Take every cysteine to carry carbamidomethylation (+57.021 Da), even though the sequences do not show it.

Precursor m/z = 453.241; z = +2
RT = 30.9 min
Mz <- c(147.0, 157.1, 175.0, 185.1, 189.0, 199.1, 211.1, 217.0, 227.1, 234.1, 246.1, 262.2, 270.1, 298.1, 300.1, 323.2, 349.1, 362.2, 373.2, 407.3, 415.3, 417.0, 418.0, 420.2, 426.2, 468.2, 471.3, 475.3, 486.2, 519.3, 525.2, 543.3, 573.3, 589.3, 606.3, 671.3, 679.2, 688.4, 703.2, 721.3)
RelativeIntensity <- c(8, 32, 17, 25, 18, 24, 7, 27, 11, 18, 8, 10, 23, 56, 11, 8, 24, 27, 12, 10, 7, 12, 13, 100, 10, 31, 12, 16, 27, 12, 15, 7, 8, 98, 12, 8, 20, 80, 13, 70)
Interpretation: AIDSVASSR
Match confidence: confident
Elemental formula: C36H64N12O15
Matched intensity: 50%
Bond coverage: 7 of 8
Source protein: ATP synthase F1 subunit gamma protein, putative (CGC20_21900, A0A3S7WWT4)
Residues: 91-99
Measured neutral mass: 904.467 Da
Residues the ladder does not order: A1-I2
Ion assignments:
157.1: a2
175.0: y1
185.1: b2
211.1: y4 2+
262.2: y2
300.1: b3
349.1: y3
420.2: y4
468.2: b5-H2O
486.2: b5
519.3: y5
589.3: y6-NH3
606.3: y6
721.3: y7

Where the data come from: The sample analysed here came from Leishmania donovani. Deep proteome profiling of Leishmania donovani HU3 promastigotes used for proteogenomic re-annotation of the genome, including new protein-coding genes, N-terminal extensions and post-translational modifications. A single cultured sample was digested by different procedures (S-Trap or in-gel, trypsin or chymotrypsin) and analysed by LC-MS/MS; there are no experimental groups. Recorded for this sample: strain: HU3; material: promastigote cells; time: mid-logarithmic growth phase; medium: RPMI with 10% fetal bovine serum and hemin. For digestion, trypsin was used. Instrument | LTQ Orbitrap Velos. Expect fragment mass errors of up to 0.5 m/z.